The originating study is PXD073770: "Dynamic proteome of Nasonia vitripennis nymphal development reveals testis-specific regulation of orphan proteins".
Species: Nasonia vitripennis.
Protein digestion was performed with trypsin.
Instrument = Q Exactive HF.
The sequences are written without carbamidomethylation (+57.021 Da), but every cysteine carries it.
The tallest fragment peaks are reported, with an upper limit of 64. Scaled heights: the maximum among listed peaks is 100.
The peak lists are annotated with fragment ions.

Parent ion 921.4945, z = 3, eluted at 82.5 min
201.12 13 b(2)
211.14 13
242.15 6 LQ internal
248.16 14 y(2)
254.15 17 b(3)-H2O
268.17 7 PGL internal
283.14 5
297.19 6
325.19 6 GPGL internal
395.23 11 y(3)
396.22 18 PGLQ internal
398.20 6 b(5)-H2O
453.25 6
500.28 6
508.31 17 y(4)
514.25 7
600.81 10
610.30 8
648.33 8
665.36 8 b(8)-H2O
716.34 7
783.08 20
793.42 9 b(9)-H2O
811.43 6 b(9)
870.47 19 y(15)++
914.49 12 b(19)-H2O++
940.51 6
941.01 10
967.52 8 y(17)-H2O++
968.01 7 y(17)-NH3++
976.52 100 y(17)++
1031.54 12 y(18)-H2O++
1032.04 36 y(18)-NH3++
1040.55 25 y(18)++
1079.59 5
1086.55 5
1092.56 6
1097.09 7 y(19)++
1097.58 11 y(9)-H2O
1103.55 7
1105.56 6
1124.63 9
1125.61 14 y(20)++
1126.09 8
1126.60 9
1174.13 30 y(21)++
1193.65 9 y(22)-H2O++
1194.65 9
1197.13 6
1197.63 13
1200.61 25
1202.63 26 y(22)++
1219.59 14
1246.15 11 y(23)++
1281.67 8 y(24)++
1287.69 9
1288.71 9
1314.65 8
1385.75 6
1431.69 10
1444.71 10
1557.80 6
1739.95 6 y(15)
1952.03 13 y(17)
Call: VTASGPGLQPDGVVVNRPTFFDIFTK
ID confidence: good, 90%
Other possibilities: none in contention
Modified residues: none | Chemical formula: C127H196N32O37 | Calculated mass: 2761.4439 Da | Precursor mass error: +6.4 ppm | Bond coverage: 12 of 25 | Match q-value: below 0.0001 | Residues the ladder does not order: V1-T2, P10-D11, G12-D22, T25-K26